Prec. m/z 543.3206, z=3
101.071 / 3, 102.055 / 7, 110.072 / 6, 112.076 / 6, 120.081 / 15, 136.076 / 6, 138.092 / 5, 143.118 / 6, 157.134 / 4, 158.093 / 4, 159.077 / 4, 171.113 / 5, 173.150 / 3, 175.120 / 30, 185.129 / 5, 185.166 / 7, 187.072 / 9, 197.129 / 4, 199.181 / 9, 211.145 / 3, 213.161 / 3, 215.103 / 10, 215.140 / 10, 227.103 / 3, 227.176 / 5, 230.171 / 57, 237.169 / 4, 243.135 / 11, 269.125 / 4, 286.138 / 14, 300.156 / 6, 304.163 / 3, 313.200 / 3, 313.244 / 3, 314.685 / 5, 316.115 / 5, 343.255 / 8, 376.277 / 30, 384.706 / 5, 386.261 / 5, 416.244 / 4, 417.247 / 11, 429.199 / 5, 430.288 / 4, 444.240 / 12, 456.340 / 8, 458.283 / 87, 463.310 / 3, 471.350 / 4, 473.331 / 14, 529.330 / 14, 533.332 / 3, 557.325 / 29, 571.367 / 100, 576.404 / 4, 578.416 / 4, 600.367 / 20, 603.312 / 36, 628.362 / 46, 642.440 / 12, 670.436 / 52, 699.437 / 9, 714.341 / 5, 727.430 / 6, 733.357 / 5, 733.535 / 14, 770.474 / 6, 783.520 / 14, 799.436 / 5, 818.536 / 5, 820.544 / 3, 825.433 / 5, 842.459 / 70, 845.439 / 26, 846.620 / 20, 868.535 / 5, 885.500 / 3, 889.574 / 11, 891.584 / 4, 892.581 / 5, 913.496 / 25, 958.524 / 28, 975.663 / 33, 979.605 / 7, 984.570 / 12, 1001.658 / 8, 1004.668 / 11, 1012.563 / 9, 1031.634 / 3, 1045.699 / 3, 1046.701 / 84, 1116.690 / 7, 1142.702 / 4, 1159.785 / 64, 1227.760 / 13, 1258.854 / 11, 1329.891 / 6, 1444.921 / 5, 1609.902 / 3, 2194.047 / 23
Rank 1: (+229.16)-K(+100.02)LVILEGELER, probability 0.90
Modified residues: a TMT 6/10/11-plex tag on the N-terminus and succinylation on K1; Elemental formula: C70[13C]4H127N16[15N]O23; Calculated monoisotopic mass: 1626.9395 Da; Precursor error: +0.3 ppm; Explained intensity: 36%; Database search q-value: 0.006; Measured neutral mass: 1626.940 Da
Fragment assignments: [(102.055, "imm. E"), (158.093, "y1-NH3"), (175.120, "y1"), (230.171, "cleaved tag"), (300.156, "internal LEG"), (304.163, "y2"), (316.115, "internal EGE"), (417.247, "y3"), (429.199, "internal LEGE"), (430.288, "a1"), (458.283, "b1"), (571.367, "b2"), (603.312, "y5"), (642.440, "a3"), (670.436, "b3"), (714.341, "y6-H2O"), (727.430, "b10^2"), (783.520, "b4"), (845.439, "y7"), (958.524, "y8")]

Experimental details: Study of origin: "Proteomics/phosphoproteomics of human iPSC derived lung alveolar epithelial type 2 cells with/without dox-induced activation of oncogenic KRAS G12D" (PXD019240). Organism(s): Homo sapiens. Sample details: strain: iPSC line with NKX2-1 GFP and SFTPC tdTomato reporters; material: iPSC-derived alveolar epithelial type 2 cells; genotype: doxycycline-inducible KRAS G12D in AAVS1; extract: whole proteome; tmt mix: doxycycline vs vehicle. Protease for the digest: trypsin. Spectra from Q Exactive HF-X. Note that fragments of known charge are reported as if singly charged.